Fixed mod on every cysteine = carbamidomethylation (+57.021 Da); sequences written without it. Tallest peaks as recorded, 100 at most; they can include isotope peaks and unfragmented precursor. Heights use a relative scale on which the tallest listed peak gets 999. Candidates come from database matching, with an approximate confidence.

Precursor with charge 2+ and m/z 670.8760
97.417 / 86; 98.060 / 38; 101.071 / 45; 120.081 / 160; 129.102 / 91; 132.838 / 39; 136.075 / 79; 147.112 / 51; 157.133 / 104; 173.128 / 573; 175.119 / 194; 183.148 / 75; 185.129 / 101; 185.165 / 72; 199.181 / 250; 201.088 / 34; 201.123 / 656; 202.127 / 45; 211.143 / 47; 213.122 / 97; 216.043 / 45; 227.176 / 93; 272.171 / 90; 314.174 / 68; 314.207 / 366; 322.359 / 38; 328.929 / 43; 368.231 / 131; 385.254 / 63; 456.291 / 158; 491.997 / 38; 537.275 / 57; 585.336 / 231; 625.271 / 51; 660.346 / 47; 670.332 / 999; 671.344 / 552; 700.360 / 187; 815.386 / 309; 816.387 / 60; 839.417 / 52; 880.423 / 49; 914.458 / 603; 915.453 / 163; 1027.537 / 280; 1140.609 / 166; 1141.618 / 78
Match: SILIVDDEAPIR - confident
Monoisotopic mass: 1339.7347 Da; Precursor error: +2.0 ppm; Cleavages seen: 9 of 11; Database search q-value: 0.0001; Residues the ladder does not order: S1-I2, P10-I11
Peak annotations: 173.13 -> a2, 175.12 -> y1, 183.15 -> int. PI-CO, 199.18 -> int. IL-CO, 201.09 -> int. EA, 201.12 -> b2, 202.13 -> b2 isotope, 211.14 -> int. PI, 227.18 -> int. IL, 314.21 -> b3, 368.23 -> y3-NH3, 385.25 -> y3, 456.29 -> y4, 585.34 -> y5, 700.36 -> y6, 815.39 -> y7, 816.39 -> y7 isotope, 914.46 -> y8, 1027.54 -> y9, 1140.61 -> y10, 1141.62 -> y10 isotope

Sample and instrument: The peptides result from digestion with trypsin. The mass spectrometer used was Q Exactive, with HCD as the fragmentation method.